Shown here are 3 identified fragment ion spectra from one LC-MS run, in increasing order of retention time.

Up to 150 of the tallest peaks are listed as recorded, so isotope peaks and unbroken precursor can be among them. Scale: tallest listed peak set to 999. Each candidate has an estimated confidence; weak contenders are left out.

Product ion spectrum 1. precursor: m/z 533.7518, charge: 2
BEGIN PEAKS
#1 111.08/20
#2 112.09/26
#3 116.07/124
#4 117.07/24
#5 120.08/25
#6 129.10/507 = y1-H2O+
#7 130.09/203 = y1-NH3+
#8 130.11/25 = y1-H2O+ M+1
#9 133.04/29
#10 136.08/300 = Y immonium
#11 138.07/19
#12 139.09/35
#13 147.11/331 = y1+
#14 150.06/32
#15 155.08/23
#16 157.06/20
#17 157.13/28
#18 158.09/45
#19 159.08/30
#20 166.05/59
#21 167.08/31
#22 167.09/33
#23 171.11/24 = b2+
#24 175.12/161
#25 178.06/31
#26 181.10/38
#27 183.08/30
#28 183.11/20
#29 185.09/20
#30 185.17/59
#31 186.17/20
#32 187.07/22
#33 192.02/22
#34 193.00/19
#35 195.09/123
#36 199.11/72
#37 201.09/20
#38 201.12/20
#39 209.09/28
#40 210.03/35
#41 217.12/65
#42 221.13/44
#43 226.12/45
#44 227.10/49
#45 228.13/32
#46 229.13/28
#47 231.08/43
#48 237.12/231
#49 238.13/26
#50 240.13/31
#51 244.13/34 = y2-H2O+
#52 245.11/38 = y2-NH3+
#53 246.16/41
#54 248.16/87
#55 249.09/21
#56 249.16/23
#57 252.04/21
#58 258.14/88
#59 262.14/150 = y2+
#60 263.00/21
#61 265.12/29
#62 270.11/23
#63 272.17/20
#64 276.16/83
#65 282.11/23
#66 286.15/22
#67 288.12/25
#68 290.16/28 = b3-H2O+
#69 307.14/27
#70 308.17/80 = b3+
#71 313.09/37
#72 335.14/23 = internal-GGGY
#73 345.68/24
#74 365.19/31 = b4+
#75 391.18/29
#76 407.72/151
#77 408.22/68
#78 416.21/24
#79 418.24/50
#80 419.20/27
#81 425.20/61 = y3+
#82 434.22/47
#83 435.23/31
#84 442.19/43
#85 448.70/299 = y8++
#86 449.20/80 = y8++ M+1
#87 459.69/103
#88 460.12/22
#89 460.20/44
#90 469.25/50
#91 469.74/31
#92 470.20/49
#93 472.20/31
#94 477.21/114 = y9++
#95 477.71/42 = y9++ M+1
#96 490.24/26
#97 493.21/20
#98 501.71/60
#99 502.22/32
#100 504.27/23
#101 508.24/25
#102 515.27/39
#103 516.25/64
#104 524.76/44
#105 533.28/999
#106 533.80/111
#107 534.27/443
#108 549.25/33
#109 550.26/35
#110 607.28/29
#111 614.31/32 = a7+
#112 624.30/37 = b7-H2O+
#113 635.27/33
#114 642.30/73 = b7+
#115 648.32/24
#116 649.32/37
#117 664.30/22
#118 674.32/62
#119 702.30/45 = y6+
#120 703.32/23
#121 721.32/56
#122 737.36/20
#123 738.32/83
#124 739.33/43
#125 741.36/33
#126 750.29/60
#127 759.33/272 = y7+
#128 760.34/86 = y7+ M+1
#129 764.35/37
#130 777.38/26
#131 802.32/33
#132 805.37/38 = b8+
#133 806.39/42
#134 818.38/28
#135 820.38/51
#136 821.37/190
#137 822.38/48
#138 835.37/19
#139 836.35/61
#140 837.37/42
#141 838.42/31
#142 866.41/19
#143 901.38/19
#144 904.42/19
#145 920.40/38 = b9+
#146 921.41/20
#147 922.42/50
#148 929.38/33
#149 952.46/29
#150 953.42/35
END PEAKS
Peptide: LGHGGGYYDK 0.99
PTMs: none | Mass error: +1.0 ppm | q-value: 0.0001

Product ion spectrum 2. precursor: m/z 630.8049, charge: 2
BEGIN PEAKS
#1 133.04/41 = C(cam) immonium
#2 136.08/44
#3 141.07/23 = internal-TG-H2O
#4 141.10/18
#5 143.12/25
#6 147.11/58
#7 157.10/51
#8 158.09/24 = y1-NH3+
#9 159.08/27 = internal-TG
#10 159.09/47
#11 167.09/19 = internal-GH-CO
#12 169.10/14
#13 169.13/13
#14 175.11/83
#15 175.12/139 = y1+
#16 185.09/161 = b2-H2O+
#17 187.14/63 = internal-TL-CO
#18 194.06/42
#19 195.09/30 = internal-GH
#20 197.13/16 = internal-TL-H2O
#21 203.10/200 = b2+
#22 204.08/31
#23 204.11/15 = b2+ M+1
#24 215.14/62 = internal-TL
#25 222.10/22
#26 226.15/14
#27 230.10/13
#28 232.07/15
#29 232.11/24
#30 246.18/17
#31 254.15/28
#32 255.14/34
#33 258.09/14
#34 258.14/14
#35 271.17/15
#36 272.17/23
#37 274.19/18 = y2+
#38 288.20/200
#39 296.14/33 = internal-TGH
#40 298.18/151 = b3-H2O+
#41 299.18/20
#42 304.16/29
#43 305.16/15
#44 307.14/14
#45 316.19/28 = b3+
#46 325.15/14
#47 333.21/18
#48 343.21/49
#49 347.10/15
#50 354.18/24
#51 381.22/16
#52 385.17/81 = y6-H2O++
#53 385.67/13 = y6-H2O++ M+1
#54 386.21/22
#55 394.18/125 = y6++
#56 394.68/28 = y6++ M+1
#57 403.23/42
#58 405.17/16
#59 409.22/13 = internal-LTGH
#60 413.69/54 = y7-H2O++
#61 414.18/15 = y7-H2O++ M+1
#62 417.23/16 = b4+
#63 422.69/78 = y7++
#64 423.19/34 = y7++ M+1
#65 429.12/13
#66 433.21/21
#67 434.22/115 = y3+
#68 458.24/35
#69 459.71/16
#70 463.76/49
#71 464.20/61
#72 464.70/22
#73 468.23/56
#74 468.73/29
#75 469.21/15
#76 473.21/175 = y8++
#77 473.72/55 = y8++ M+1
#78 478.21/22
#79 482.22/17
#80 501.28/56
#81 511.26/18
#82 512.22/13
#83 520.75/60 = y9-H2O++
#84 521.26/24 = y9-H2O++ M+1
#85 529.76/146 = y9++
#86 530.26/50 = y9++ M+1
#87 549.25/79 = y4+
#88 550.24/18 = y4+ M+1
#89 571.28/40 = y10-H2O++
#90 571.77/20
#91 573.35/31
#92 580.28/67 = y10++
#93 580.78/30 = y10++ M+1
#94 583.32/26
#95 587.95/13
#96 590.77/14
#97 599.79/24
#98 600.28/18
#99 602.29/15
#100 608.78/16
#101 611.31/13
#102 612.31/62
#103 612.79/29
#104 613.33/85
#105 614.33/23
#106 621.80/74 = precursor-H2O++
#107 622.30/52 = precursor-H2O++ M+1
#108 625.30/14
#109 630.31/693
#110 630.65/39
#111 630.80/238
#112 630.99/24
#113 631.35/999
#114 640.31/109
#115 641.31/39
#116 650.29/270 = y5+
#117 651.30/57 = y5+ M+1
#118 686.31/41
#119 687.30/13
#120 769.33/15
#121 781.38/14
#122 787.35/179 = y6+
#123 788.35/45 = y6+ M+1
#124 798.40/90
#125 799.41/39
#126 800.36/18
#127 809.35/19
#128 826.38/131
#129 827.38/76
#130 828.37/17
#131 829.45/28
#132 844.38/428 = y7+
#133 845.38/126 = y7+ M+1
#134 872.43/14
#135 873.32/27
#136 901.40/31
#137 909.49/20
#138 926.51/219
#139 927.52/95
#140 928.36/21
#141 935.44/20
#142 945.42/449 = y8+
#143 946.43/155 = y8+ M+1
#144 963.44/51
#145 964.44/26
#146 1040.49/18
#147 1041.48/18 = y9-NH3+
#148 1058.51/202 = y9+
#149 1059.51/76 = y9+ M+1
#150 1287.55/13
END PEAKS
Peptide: TTLTGHTDC[+57.0215]VR 0.99
PTMs: carbamidomethylation on C9 | Mass error: +1.9 ppm | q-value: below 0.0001
Likely also present: RQPEEWHPAERPTQK [z=3] - y1+ 147.11, b4+ 511.26, b5+ 640.31, b6+ 826.38, y7+ 829.45, y8+ 926.51, b7+ 963.44

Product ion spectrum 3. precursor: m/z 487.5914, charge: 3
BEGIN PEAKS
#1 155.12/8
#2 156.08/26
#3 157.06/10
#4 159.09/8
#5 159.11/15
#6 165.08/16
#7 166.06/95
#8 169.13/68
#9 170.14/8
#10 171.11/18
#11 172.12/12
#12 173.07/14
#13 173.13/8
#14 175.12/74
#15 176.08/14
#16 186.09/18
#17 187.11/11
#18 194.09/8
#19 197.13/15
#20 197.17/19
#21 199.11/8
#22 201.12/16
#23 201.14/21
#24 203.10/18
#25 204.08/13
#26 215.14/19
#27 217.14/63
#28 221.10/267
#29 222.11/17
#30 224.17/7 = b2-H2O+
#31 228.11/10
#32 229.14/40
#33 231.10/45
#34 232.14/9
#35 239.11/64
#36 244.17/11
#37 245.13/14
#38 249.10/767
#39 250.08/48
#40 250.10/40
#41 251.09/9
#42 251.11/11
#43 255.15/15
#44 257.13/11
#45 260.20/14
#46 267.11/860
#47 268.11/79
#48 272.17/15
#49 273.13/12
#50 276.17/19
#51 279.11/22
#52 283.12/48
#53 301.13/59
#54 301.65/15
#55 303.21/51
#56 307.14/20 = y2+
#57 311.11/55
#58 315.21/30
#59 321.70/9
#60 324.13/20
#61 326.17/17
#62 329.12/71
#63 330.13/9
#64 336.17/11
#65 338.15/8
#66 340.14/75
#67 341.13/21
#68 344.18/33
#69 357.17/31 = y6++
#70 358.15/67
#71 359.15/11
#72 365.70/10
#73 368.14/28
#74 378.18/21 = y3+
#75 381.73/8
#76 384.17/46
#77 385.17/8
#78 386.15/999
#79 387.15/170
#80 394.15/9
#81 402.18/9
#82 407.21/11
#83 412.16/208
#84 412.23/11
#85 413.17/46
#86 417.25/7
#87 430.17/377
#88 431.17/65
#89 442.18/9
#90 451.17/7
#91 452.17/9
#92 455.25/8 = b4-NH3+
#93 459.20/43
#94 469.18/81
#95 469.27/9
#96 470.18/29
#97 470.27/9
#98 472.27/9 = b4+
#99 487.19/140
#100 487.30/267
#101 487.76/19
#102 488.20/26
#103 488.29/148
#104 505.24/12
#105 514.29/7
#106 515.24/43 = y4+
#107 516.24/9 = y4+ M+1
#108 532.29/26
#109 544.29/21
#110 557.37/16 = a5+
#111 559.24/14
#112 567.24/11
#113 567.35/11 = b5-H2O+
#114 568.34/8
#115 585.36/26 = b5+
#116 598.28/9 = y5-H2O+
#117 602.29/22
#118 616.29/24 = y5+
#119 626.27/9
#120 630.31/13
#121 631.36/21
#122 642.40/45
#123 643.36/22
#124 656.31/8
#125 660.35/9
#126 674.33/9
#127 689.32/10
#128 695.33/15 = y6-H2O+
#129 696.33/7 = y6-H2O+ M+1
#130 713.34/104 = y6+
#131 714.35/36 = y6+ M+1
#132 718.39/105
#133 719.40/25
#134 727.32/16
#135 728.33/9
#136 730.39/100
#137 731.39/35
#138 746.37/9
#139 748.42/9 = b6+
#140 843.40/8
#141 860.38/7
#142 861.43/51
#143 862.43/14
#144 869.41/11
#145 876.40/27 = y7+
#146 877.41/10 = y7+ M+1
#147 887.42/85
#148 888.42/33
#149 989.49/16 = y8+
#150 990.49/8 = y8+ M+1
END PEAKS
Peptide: KLTELYPTHAC[+57.0215]K 0.90
PTMs: carbamidomethylation on C11 | Mass error: +2.1 ppm | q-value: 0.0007

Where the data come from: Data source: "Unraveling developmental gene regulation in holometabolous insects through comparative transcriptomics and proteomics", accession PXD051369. Taxonomy: Bombyx mori. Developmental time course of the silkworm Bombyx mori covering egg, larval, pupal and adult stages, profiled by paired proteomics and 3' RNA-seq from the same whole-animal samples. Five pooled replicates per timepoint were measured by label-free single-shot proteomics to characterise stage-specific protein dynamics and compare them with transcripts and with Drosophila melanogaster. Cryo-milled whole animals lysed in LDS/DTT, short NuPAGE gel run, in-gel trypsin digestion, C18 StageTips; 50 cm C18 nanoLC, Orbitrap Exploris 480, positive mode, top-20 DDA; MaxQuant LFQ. The sample: material: whole animal; time: pupa, day 3 post-pupation; stage: pupa. Enzyme: trypsin. Mass spectrometer Orbitrap Exploris 480, fragmentation HCD.